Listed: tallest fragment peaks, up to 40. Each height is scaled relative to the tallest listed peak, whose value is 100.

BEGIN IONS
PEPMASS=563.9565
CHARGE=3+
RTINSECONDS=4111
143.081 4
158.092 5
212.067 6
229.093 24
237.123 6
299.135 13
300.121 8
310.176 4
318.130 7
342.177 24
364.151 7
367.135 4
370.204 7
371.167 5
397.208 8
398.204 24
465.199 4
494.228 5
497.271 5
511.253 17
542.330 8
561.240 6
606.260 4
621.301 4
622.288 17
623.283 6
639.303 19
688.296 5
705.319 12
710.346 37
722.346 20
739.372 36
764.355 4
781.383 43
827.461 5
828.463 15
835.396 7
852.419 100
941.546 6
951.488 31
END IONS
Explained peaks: 310.176 -> y2 +YK, 397.208 -> y3 +S, 511.253 -> y4 +N, 639.303 -> y5 +Q, 710.346 -> y6 +A, 781.383 -> y7 +A, 852.419 -> y8 +A, 951.488 -> y9 +V, 229.093 -> b2 +NN, 342.177 -> b3 +L, 739.372 -> b7, 494.228 -> y4-NH3, 621.301 -> y5-H2O, 764.355 -> y7-NH3, 835.396 -> y8-NH3, 212.067 -> b2-NH3, 622.288 -> b6-H2O, 623.283 -> b6-NH3, 722.346 -> b7-NH3, 143.081 -> AA internal, 299.135 -> PSN internal, 398.204 -> PSNV internal, 497.271 -> PSNVV internal
Proposed peptide: NNLPSNVVAAAQNSYK (99%)
Modifications: none
Elemental formula: C72H116N22O25
Mass error: -0.3 ppm
Explained intensity: 80%
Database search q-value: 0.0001
Residues whose order the peaks leave open: P4-V7, Y15-K16

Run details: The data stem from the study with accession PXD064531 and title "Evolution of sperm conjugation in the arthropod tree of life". The sample: organism: Cuerna striata; material: spermatostyles (pooled from several males); extract: SDS-PAGE gel slice, in-gel tryptic digest; fraction: gel slice 3. The protease here was trypsin. Mass spectrometer used: Orbitrap Fusion Lumos.